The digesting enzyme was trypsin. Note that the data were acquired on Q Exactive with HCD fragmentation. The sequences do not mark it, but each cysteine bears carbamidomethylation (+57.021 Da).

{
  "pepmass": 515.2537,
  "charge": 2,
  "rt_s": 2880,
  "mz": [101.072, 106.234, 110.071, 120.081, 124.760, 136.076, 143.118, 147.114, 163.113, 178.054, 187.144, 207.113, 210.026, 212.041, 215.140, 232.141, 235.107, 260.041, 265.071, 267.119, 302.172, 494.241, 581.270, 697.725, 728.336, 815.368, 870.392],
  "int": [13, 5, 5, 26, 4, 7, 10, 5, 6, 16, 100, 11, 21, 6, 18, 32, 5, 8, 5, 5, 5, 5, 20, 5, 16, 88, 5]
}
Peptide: TLSFSFDGR (99%)
PTMs: none | Monoisotopic mass: 1028.4927 Da | Cleavages seen: 5 of 8 | Neutral mass: 1028.493 Da | Order not shown by the fragments: T1-L2, F6-D7, G8-R9
Interpreted peaks: 232.141 y2, 494.241 y4, 581.270 y5, 728.336 y6, 815.368 y7, 215.140 b2, 302.172 b3, 187.144 a2, 207.113 int. SF-CO, 235.107 int. SF, 120.081 imm(F)